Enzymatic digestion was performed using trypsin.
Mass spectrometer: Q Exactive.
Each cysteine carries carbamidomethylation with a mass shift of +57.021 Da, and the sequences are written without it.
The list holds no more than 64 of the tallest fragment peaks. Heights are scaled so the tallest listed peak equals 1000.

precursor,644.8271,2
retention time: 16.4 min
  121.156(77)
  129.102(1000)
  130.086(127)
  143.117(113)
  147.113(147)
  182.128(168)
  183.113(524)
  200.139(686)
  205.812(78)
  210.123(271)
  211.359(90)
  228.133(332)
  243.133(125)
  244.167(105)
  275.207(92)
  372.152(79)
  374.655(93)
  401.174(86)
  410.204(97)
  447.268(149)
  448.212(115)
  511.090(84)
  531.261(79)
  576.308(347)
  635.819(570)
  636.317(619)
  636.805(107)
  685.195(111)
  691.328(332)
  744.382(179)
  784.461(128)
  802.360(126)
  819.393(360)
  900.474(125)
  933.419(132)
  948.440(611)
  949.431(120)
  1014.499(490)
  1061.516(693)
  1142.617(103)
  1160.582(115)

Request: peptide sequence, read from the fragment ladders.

The 2+ precursor at m/z 644.8271 corresponds to a neutral mass of 1287.640 Da.

y series from the C-terminal end, starting value H2O + H+ (19.018):
y1 147.113: +128.095 = K
y? 447.268: +300.155 = residues not identified by this step
y? 576.308: +129.040 = E
y? 691.328: +115.020 = D
y? 819.393: +128.065 = Q
y? 948.440: +129.047 = E
y? 1061.516: +113.076 = L/I
y? 1160.582: +99.066 = V
Last y -> MH+ (whole peptide): 128.06 = Q

These steps get as far as QVLEQDE[gap 300.155]K, leaving the gaps open. L is written for L/I.

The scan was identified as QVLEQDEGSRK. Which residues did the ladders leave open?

300.155 Da is GSR, whose residues add up to 300.155.
Whole peptide: calculated 1287.642 Da, measured 1287.640.

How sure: 99%
Assignments:
- 129.102: y1-H2O
- 130.086: y1-NH3
- 147.113: y1
- 200.139: a2
- 210.123: b2-H2O
- 228.133: b2
- 243.133: internal LE
- 410.204: y7²⁺
- 447.268: y4
- 531.261: y9²⁺
- 576.308: y5
- 635.819: precursor-H2O²⁺
- 636.317: precursor-NH3²⁺
- 691.328: y6
- 802.360: y7-NH3
- 819.393: y7
- 948.440: y8
- 1061.516: y9
- 1160.582: y10